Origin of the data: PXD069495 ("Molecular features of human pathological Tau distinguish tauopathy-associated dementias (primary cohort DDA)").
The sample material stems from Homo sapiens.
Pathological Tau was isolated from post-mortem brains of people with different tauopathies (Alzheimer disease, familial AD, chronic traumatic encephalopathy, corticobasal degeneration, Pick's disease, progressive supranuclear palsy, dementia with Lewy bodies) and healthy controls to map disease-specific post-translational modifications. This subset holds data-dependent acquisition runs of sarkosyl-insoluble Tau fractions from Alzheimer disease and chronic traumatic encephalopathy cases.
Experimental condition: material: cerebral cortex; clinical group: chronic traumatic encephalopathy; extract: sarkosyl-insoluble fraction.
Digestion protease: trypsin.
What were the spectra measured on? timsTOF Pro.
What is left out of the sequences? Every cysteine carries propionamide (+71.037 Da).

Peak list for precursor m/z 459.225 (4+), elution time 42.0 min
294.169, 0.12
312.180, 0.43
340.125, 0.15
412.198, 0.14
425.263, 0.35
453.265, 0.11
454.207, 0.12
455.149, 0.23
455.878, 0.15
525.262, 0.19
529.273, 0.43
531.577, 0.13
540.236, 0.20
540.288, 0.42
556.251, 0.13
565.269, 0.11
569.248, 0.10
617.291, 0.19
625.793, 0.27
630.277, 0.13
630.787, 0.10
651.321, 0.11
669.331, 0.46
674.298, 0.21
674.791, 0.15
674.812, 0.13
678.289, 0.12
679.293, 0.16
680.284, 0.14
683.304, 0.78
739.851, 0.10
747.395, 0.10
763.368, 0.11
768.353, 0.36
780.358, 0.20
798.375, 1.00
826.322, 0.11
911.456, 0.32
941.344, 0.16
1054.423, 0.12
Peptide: QVQLDSDHLEEDIHR (confident)
Molecular formula: C76H120N24O29
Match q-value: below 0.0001
Protein: Neurofilament medium polypeptide (NEFM, P07197)
Precursor neutral mass: 1832.871 Da
Peptide ends: one end was not made by the enzyme
Matched peaks:
- y2-H2O, 294.169
- y2, 312.180
- SDH internal, 340.125
- y3, 425.263
- y11^3+, 455.878
- y4, 540.288
- y10-NH3^2+, 617.291
- y10^2+, 625.793
- y5-H2O, 651.321
- y5, 669.331
- y11-H2O^2+, 674.298
- y11-NH3^2+, 674.791
- y11^2+, 683.304
- y12^2+, 739.851
- b7-H2O, 768.353
- y6-H2O, 780.358
- y6, 798.375
- y7, 911.456